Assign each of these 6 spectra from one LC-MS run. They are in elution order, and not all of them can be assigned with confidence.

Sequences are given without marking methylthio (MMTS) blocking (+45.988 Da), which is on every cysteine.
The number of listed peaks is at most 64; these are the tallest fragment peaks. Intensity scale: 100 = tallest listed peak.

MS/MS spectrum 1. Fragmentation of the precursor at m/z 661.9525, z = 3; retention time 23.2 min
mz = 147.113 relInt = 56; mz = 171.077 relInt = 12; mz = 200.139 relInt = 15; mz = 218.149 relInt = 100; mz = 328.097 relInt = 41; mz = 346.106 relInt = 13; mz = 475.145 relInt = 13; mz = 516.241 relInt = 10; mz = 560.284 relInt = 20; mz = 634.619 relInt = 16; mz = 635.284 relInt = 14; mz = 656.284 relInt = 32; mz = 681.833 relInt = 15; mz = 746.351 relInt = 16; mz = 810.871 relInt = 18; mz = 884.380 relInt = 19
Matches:
#1 ESM[+15.9949]EEQDKERETEEAK, probability 90%
Matched peaks: y1 at 147.11, y2-18 at 200.14, y2 at 218.15, b3-18 at 346.11, b4-18 at 475.15, int(ERET) at 516.24, y9^2+ at 560.28, precursor-17^3+ at 656.28, y11^2+ at 681.83, y12^2+ at 746.35, y13^2+ at 810.87, y14^2+ at 884.38

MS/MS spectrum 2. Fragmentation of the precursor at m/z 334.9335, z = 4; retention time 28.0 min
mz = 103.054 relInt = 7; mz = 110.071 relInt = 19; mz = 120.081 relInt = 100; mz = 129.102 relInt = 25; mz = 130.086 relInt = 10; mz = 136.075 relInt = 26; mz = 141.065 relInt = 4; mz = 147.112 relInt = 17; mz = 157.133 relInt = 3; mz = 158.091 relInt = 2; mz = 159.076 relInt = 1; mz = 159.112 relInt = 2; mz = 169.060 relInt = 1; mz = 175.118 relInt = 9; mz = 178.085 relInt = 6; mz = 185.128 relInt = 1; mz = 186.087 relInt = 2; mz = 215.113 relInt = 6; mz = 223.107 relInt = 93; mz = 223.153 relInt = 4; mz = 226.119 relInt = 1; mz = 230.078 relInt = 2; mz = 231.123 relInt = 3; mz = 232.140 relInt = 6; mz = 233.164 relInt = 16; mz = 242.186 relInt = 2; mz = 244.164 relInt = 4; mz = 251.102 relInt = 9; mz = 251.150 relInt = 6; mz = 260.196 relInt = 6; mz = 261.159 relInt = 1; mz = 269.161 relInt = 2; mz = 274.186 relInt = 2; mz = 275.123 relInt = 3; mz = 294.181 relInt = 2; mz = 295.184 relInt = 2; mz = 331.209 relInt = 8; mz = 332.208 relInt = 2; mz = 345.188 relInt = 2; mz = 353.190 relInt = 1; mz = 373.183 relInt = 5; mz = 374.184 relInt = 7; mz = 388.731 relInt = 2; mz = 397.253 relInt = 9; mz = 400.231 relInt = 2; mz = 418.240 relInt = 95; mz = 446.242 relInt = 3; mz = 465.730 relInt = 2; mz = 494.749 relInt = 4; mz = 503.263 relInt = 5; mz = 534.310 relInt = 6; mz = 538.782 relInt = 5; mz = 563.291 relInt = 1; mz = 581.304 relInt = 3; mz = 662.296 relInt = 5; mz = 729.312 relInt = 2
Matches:
#1 FIANDNKHHLK, probability 99%
Matched peaks: H immonium at 110.07, F immonium at 120.08, y1-18 at 129.10, y1-17 at 130.09, y1 at 147.11, a2 at 233.16, y2-18 at 242.19, y2 at 260.20, b2 at 261.16, y6^2+ at 388.73, y3 at 397.25, b4 at 446.24, y8-17^2+ at 494.75, y8^2+ at 503.26, y4 at 534.31, y9^2+ at 538.78

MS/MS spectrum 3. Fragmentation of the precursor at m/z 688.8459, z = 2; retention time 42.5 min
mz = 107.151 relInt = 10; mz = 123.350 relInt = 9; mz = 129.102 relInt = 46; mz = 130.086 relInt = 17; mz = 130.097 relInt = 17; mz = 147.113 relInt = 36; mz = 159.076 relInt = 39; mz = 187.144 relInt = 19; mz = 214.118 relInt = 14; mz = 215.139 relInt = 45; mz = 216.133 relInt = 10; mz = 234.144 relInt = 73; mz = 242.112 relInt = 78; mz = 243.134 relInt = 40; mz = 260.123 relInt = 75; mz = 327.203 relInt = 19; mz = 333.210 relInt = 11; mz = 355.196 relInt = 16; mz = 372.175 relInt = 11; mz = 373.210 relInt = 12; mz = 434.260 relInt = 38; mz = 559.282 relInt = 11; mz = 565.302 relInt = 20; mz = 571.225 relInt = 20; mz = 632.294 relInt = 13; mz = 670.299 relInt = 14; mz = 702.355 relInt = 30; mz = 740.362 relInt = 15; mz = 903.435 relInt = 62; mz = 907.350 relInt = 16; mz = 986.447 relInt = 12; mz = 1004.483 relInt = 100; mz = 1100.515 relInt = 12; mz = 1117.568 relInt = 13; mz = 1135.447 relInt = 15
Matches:
#1 TGTLTSNHMTVSK, probability 99%
Matched peaks: y1-18 at 129.10, y1-17 at 130.09, y1 at 147.11, b2 at 159.08, int(TL-28) at 187.14, int(TL) at 215.14, y2-18 at 216.13, y2 at 234.14, b3-18 at 242.11, b3 at 260.12, y3 at 333.21, b4-18 at 355.20, b4 at 373.21, y4 at 434.26, y10^2+ at 559.28, y5 at 565.30, y6 at 702.36, y8 at 903.44, y9 at 1004.48, y10 at 1117.57

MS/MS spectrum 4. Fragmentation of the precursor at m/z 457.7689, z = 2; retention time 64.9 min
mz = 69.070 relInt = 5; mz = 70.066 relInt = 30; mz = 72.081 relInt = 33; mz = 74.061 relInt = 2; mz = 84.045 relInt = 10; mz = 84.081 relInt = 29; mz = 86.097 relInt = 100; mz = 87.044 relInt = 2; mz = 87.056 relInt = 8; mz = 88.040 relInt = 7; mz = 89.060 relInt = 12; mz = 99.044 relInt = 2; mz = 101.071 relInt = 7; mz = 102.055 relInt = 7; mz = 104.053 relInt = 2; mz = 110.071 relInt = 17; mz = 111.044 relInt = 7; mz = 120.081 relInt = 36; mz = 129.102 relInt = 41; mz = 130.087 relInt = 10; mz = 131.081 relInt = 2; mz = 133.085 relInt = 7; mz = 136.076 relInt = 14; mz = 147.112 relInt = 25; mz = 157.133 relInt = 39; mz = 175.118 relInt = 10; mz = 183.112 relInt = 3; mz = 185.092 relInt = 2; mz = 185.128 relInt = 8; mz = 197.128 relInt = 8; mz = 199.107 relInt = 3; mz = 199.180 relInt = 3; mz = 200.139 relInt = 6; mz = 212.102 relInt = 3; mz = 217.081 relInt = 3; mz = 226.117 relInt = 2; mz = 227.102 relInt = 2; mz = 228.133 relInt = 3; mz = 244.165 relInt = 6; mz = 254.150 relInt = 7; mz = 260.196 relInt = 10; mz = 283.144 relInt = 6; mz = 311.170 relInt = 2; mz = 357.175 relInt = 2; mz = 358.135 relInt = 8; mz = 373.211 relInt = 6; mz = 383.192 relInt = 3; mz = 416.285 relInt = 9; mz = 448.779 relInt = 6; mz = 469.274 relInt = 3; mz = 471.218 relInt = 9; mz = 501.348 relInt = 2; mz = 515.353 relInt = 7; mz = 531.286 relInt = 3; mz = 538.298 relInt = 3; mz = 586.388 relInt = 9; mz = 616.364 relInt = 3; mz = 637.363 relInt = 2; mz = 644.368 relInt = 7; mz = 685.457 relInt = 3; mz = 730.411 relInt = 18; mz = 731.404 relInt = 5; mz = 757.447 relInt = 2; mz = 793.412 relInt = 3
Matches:
#1 AINDQLIK, probability 95%
Matched peaks: Q-17 immonium at 84.05, K-17 immonium at 84.08, L/I immonium at 86.10, N immonium at 87.06, D immonium at 88.04, Q immonium at 101.07, y1-18 at 129.10, y1-17 at 130.09, y1 at 147.11, a2 at 157.13, b2 at 185.13, y2 at 260.20, int(DQL) at 357.18, int(NDQ) at 358.14, int(INDQ) at 471.22, y5 at 616.36, y6 at 730.41

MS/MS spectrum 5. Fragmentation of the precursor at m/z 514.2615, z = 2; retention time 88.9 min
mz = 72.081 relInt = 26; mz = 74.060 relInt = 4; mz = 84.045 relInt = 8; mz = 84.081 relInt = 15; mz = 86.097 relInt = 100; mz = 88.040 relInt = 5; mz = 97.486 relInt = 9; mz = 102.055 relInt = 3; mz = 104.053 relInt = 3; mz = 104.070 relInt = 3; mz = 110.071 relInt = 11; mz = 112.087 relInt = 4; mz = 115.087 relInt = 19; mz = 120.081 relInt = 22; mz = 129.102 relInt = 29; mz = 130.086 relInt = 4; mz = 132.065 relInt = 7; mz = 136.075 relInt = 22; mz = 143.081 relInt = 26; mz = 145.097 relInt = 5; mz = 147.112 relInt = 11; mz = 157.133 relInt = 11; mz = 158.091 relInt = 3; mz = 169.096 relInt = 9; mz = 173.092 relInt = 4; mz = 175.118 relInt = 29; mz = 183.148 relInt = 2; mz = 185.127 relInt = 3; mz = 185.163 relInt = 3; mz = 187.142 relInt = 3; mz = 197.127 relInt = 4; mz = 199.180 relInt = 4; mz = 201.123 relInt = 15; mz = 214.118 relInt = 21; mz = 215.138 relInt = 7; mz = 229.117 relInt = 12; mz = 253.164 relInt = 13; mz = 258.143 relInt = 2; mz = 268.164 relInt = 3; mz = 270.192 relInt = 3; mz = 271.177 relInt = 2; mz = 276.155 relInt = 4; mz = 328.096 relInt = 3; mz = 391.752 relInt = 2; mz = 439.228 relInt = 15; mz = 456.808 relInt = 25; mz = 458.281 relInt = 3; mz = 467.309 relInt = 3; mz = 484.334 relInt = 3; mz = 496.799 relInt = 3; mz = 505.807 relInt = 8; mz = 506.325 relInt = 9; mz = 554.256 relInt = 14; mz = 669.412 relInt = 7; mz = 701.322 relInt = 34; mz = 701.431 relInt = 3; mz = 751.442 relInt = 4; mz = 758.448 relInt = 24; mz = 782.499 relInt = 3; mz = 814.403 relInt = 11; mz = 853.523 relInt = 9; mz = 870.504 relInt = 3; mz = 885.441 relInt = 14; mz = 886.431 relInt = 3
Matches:
#1 AAALFDYTR, probability 99%
Matched peaks: T immonium at 74.06, L/I immonium at 86.10, D immonium at 88.04, R-17 immonium at 112.09, a2 at 115.09, F immonium at 120.08, Y immonium at 136.08, b2 at 143.08, int(AL-28) at 157.13, y1-17 at 158.09, y1 at 175.12, int(AL) at 185.13, b3 at 214.12, y3 at 439.23, y4 at 554.26, y5 at 701.32, y6 at 814.40, y7 at 885.44

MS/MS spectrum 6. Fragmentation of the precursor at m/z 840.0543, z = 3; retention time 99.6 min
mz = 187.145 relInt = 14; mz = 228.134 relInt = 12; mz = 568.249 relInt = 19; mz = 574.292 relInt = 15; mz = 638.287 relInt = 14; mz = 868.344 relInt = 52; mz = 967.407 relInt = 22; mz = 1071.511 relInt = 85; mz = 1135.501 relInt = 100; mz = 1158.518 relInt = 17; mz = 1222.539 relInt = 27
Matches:
#1 LTNNSTQFYNISPAVDDSM[+15.9949]TQR, probability 60%
Matched peaks: a2 at 187.15, int(NI) at 228.13, y10^2+ at 568.25, y5-64 at 574.29, y5 at 638.29, y7 at 868.34, y8 at 967.41, y10 at 1135.50, y11 at 1222.54

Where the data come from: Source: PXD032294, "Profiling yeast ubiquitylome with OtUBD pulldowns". Sample organism: Saccharomyces cerevisiae. Experimental condition: material: whole cell lysate, affinity pulldown eluate; medium: YPD; time: mid-exponential phase. The proteins were cleaved with trypsin. Measured on Q Exactive.